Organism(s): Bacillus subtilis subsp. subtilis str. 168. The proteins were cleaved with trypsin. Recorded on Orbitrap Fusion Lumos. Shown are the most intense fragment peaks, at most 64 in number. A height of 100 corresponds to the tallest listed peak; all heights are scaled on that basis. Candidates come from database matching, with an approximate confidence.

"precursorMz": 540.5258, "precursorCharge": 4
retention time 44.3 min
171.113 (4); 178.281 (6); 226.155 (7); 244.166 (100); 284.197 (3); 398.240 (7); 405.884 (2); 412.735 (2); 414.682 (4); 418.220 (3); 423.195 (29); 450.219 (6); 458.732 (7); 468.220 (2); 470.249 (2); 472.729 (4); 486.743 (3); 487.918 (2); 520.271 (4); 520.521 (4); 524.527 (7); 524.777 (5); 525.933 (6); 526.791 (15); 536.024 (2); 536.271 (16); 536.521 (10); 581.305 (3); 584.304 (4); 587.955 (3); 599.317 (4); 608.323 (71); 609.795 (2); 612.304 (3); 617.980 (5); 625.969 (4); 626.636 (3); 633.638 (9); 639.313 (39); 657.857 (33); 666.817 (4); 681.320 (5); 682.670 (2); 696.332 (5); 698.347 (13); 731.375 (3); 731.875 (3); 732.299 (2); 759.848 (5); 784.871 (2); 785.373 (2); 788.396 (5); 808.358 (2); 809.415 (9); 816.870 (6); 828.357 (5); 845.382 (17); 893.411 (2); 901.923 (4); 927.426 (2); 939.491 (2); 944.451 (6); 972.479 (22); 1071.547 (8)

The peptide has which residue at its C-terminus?
It is lysine (K).

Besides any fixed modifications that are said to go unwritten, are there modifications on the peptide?
Reportable modification: yes; oxidation on M8.

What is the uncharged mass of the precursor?
Computed: 2158.074 Da. Method: (m/z − 1.00728) × 4.

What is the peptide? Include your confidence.
LGINGENM(+15.99)VYLDLSHKDPK
Match confidence: 99%

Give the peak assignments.
b2	171.113
y2-H2O	226.155
y2	244.166
b3	284.197
b4	398.240
y10(3+)	405.884
y7(2+)	412.735
SHKD internal	468.220
y8(2+)	470.249
y12(3+)	487.918
precursor-CH4SO(4+)	524.527
precursor-CH4SO(4+)+i	524.777
y13(3+)	525.933
y9(2+)	526.791
precursor-H2O(4+)	536.024
precursor-NH3(4+)	536.271
precursor-NH3(4+)+i	536.521
b6	584.304
y15(3+)	587.955
y10-H2O(2+)	599.317
y10(2+)	608.323
y16(3+)	625.969
b17(3+)	639.313
y11(2+)	657.857
b7-NH3	681.320
y18(3+)	682.670
b7	698.347
y12(2+)	731.375
y12(2+)+i	731.875
y13(2+)	788.396
b8-NH3	828.357
b8	845.382
b9-NH3	927.426
y8	939.491
b9	944.451